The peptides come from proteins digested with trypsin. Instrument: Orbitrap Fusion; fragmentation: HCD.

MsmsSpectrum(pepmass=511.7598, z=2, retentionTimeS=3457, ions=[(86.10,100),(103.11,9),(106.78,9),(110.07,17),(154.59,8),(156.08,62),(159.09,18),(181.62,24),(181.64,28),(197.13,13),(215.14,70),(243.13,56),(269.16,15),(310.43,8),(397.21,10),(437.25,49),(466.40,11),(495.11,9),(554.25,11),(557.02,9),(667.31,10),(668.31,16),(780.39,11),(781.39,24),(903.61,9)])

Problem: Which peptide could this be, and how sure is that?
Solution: LEIDDPAIH (prob. 0.99)

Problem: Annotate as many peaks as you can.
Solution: imm L/I (86.10), a2 (215.14), y1 (156.08), b2 (243.13), y4 (437.25), imm H (110.07), y2 (269.16), y7 (780.39), y6 (667.31), DPAI internal (397.21)